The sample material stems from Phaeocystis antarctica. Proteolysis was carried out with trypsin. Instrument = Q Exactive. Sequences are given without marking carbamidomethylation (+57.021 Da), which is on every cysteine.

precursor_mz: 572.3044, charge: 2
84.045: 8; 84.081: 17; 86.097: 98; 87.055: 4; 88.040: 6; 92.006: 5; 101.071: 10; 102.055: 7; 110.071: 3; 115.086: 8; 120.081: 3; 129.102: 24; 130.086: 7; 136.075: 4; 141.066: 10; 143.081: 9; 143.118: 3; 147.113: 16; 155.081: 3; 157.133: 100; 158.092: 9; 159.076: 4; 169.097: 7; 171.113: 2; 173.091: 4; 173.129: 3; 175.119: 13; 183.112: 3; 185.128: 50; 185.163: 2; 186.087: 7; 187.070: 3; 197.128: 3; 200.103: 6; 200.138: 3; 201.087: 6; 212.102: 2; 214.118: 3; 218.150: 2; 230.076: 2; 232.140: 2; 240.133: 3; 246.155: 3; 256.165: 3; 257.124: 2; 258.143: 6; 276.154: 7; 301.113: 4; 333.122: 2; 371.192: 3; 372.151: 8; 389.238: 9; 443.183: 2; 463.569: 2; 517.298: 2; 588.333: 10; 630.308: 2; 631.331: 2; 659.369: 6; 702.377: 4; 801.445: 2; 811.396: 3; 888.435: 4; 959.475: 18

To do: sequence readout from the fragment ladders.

The precursor sits at m/z 572.3044 with charge 2+, so the neutral mass is 1142.594 Da.

y ladder (C-terminus first), start = water + proton (19.018):
y1 147.113: +128.095 = K
y2 276.154: +129.041 = E
y3 389.238: +113.084 = L/I
y4 517.298: +128.060 = Q
y5 588.333: +71.035 = A
y6 659.369: +71.036 = A
y8 888.435: +229.066 = a gap consistent with D + N
y9 959.475: +71.040 = A
Interval from the last y ion to the full peptide (MH+): 184.13 = a gap consistent with A + L/I

Here is the b series, read from the N-terminus and starting from a proton (1.007):
b2 185.128: +184.121 = a gap consistent with A + L/I
b3 256.165: +71.037 = A
b4 371.192: +115.027 = D

From b 371.192, y 659.369 and the neutral mass: 114.05 = N

Combined: (184.121 Da)ADNAAQLEK. These steps give only the mass of each gap. Read L as L or I.

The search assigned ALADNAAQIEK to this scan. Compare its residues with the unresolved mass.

AL accounts for the 184.121 gap (calc. 184.121).
Whole peptide: calculated 1142.593 Da, measured 1142.594.

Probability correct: 99%
Identified fragments:
ion	m/z
y1 +K	147.113
y2 +E	276.154
y3 +I	389.238
y4 +Q	517.298
y5 +A	588.333
y6 +A	659.369
y8 +DN	888.435
y9 +A	959.475
b2 +AL	185.128
b3 +A	256.165
b4 +D	371.192
y1-18	129.102
y1-17	130.086
y2-18	258.143
a2	157.133
int AA-28	115.086
int AA	143.081
int NA-28	158.092
int AD-28	159.076
int NA	186.087
int AD	187.070
int AQ	200.103
int DN	230.076
int NAA	257.124
int ADN	301.113
int ADNA	372.151
immonium E-18	84.045
immonium K-17	84.081
immonium L/I	86.097
immonium N	87.055
immonium D	88.040
immonium Q	101.071
immonium E	102.055